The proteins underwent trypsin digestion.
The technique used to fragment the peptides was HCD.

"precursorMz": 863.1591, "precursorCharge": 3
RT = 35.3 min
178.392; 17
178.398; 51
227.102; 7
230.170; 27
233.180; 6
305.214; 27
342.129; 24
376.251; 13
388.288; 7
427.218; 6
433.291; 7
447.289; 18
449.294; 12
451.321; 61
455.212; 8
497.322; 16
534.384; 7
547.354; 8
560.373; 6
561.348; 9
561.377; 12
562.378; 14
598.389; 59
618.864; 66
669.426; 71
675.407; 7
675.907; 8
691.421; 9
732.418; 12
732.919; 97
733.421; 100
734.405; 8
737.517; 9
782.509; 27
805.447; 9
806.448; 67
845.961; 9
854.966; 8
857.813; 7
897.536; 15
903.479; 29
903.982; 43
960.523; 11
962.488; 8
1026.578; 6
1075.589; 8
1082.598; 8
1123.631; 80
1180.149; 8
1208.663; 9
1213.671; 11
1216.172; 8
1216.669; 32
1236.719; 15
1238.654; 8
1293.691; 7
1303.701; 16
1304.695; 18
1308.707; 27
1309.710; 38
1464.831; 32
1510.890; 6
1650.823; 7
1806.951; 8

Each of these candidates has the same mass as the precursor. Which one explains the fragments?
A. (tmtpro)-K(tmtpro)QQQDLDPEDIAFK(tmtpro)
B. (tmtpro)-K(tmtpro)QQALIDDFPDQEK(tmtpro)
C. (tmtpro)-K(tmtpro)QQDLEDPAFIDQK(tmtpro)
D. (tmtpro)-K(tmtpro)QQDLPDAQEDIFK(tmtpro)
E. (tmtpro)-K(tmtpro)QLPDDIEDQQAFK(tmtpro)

It is A, (tmtpro)-K(tmtpro)QQQDLDPEDIAFK(tmtpro).

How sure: secure
Interpreted peaks: 451.32: y1, 598.39: y2, 669.43: y3, 782.51: y4, 897.54: y5, 1026.58: y6, 1123.63: y7, 1238.65: y8, 737.52: b1, 433.29: b2²⁺, 497.32: b3²⁺, 561.35: b4²⁺, 1236.72: b5, 618.86: b5²⁺, 675.41: b6²⁺, 1464.83: b7, 732.92: b7²⁺, 845.96: b9²⁺, 903.48: b10²⁺, 227.10: int(PE), 342.13: int(DPE), 455.21: int(LDPE), 305.21: tag ion, 675.91: b6²⁺ isotope, 733.42: b7²⁺ isotope, 903.98: b10²⁺ isotope